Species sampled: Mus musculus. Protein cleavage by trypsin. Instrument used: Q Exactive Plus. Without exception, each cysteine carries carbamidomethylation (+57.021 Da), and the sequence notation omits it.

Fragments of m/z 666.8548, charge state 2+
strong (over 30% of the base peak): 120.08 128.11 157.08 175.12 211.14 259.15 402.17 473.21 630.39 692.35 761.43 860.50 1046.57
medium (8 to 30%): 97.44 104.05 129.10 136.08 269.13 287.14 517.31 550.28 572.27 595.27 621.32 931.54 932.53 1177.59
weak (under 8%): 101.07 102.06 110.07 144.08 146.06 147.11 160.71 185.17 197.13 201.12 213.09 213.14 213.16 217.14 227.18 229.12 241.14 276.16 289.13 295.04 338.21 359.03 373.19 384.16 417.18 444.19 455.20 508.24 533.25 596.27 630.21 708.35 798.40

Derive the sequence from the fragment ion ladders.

In neutral form, the 2+ precursor at m/z 666.8548 has a mass of 1331.695 Da.

y ions read from the C-terminal end; the starting point is water plus a proton (19.018):
y1 175.12: +156.10 = R
y2 276.16: +101.04 = T
y4 517.31: +241.15 = possibly L/I + Q (order not shown)
y5 630.39: +113.08 = L/I
y6 761.43: +131.04 = M
y7 860.50: +99.07 = V
y8 931.54: +71.04 = A
y9 1046.57: +115.03 = D
y10 1177.59: +131.02 = M
The last y ion falls 155.11 short of MH+, which corresponds to L/I with the terminal +42.01

b series, read from the N-terminus, beginning at a proton (1.007):
b ion 287.14: +286.13 = a gap of unknown composition
b ion 402.17: +115.03 = D
b ion 473.21: +71.04 = A
b ion 572.27: +99.06 = V

Reading, N- to C-terminus: (ac)-LMDAVML[241.15 Da]TR (unresolved stretches are given as masses). Mass does not tell L from I, so L stands for either.

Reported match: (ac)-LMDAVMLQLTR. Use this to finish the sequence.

241.15: QL, 241.143 by calculation
Its calculated mass is 1331.694 Da, and the precursor gives 1331.695.

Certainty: very likely
Assignments:
- imm(Q), 101.07
- imm(M), 104.05
- a1, 128.11
- y1, 175.12
- a2, 259.15
- b2-H2O, 269.13
- y2, 276.16
- b2, 287.14
- int MLQ, 373.19
- b3-H2O, 384.16
- b3, 402.17
- b4-H2O, 455.20
- b4, 473.21
- y4, 517.31
- b5, 572.27
- y5, 630.39
- y6, 761.43
- b7-H2O, 798.40
- y7, 860.50
- y8, 931.54
- y9, 1046.57
- y10, 1177.59